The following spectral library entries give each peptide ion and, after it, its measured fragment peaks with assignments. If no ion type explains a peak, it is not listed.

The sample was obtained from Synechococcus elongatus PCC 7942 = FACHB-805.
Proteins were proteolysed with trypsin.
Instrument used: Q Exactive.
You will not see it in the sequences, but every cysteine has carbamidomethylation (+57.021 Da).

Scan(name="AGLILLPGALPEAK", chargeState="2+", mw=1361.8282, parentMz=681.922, mz_array=[101.071, 102.055, 129.066, 129.102, 143.118, 147.113, 155.081, 171.113, 183.149, 185.129, 199.108, 199.180, 200.139, 201.123, 211.144, 214.155, 218.150, 226.118, 227.103, 227.175, 242.150, 284.197, 298.139, 327.239, 329.182, 339.202, 340.259, 347.193, 355.234, 381.249, 391.723, 397.280, 426.234, 436.255, 440.323, 444.245, 468.317, 557.329, 565.298, 628.364, 685.388, 782.440, 895.523, 1008.609], intensity_array=[3, 4, 3, 7, 4, 5, 9, 3, 11, 5, 6, 18, 5, 3, 14, 4, 30, 37, 14, 21, 76, 16, 19, 35, 4, 26, 4, 4, 59, 4, 7, 8, 8, 4, 24, 100, 26, 8, 5, 4, 7, 72, 15, 9], ion=["a2", "E immonium", "b2", "y1-H2O", "internal GL-CO", "y1", "internal PG", "internal GL", "internal LP-CO", "internal AL", "internal PE-CO", "internal LI-CO", "y2-H2O", "y2-NH3", "internal LP", "a3", "y2", "internal PGA", "internal PE", "internal LI", "b3", "internal GLI", "internal PEA", "a4", "y3-H2O", "internal LPGA", "internal LIL", "y3", "b4", "internal LLPG", "y8^2", "internal GLIL", "y4-H2O", "internal PGALP", "a5", "y4", "b5", "y5", "internal PGALPE", "y6", "y7", "y8", "y9", "y10"])
Reliability: 99%